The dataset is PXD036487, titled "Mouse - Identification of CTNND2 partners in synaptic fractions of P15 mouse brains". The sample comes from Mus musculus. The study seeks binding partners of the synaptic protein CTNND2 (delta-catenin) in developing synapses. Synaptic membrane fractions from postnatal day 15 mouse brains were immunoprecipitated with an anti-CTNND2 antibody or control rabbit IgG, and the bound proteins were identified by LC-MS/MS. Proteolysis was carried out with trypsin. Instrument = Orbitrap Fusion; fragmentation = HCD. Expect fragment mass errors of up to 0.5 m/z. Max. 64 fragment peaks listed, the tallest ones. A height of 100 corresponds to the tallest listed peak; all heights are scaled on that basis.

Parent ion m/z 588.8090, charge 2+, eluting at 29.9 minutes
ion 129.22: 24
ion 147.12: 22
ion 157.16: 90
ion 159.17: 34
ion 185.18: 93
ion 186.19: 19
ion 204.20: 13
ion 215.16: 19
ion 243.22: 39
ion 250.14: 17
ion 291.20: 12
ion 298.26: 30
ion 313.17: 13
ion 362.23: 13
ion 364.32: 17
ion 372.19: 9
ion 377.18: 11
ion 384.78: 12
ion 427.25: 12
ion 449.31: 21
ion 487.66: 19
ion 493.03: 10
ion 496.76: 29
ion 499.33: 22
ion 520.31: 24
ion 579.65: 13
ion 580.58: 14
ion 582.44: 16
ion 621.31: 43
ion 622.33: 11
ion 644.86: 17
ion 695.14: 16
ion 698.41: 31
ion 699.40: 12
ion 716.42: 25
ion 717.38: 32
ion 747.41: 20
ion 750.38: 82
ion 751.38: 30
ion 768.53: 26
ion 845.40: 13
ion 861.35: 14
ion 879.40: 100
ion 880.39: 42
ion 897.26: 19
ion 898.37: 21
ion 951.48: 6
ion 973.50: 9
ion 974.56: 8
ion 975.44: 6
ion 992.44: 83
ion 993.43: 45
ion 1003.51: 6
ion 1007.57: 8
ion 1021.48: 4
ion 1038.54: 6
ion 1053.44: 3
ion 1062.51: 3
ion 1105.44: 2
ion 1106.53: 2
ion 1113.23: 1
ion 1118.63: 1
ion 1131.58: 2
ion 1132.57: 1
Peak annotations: y1 147.12, y2 204.20, y3 291.20, y4 362.23, y5 449.31, y6 520.31, y7 621.31, y8 750.38, y9 879.40, y10 992.44, y10++ 496.76, b2 185.18, b3 298.26, b4 427.25, b10 973.50, a2 157.16, p-H2O++ 579.65, y7 isotope 622.33, y8 isotope 751.38, y9 isotope 880.39, y10 isotope 993.43
Peptide call: ALLEETASASGK (confidence 99%)
Elemental formula: C49H85N13O20
Theoretical neutral mass: 1175.6034 Da
Precursor error: +0.1 ppm
Matched intensity: 58%
Cleavages seen: 10 of 11
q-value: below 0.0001
Residues whose order the peaks leave open: A1-L2